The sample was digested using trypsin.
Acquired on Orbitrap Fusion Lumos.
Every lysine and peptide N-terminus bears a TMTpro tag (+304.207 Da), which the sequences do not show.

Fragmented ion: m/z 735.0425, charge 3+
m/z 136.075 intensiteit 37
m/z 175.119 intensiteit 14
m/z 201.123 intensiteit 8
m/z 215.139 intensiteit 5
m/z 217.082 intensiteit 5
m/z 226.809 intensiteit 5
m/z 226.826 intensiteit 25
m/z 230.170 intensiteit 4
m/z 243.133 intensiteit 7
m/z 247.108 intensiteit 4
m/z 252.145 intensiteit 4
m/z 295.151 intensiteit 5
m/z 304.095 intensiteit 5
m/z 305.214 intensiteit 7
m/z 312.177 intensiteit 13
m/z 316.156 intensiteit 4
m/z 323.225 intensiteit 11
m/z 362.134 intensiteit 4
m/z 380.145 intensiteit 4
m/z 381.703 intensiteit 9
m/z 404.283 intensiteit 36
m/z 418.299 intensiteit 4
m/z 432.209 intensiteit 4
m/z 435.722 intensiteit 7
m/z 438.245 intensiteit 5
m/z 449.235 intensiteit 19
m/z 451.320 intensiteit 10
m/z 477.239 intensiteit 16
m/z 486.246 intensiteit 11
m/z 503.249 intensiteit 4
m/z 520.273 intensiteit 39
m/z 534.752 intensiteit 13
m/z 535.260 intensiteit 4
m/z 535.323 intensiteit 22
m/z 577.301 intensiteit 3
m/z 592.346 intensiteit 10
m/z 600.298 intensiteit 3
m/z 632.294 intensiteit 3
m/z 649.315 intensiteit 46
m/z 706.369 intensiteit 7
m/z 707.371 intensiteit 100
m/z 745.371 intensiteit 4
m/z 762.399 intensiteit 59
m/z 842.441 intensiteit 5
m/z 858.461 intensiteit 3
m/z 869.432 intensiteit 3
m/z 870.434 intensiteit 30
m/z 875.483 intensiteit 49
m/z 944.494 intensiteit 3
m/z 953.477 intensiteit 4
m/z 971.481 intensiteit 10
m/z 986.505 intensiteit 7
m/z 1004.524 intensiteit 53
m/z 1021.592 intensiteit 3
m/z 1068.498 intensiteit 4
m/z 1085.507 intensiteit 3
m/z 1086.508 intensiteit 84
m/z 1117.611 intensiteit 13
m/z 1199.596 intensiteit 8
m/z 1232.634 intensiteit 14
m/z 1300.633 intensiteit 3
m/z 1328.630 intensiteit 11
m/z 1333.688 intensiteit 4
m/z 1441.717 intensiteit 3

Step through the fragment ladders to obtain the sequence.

With m/z 735.0425 and charge 3+, the precursor has a neutral mass of 2202.106 Da.

The y series is read from the C-terminus and starts from water plus a proton (19.018):
y1 175.119: +156.101 = R
y2 312.177: +137.058 = H
y3 449.235: +137.058 = H
y4 520.273: +71.038 = A
y5 649.315: +129.042 = E
y6 762.399: +113.084 = L/I
y7 875.483: +113.084 = L/I
y8 1004.524: +129.041 = E
y9 1117.611: +113.087 = L/I
y10 1232.634: +115.023 = D
y11 1333.688: +101.054 = T
Between the last y ion and the whole peptide (MH+): 869.42 = a stretch that the mass alone does not identify

b series, N-terminal residue first, counted from a proton (1.007):
b1 404.283: +403.276 = V with the terminal +304.21
b2 535.323: +131.040 = M
b3 592.346: +57.023 = G
b4 707.371: +115.025 = D
b5 870.434: +163.063 = Y
b6 971.481: +101.047 = T
b7 1086.508: +115.027 = D
b8 1199.596: +113.088 = L/I
b9 1328.630: +129.034 = E
b10 1441.717: +113.087 = L/I

Match = VMGDYTDIEIIEAHHR, mass (calc.) = 2202.106 Da. Caveat: nothing in these steps tells L from I.

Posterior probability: 99%
What each peak is:
- y1, 175.119
- y2, 312.177
- y3, 449.235
- y4, 520.273
- y5, 649.315
- y6, 762.399
- y6++, 381.703
- y7, 875.483
- y7++, 438.245
- y8, 1004.524
- y9, 1117.611
- y10, 1232.634
- y11, 1333.688
- b1, 404.283
- b2, 535.323
- b3, 592.346
- b4, 707.371
- b5, 870.434
- b6, 971.481
- b7, 1086.508
- b8, 1199.596
- b9, 1328.630
- b10, 1441.717
- y2-NH3, 295.151
- y3-NH3, 432.209
- y4-NH3, 503.249
- y5-NH3, 632.294
- y5-H2O++, 316.156
- y6-NH3, 745.371
- y7-NH3, 858.461
- b6-H2O, 953.477
- b7-H2O, 1068.498
- a5, 842.441
- a9, 1300.633
- int(IE-CO), 215.139
- int(TD), 217.082
- int(IE), 243.133
- int(MGD), 304.095
- int(DYT-H2O), 362.134
- int(DYT), 380.145
- imm(Y), 136.075
- intact tag, 305.214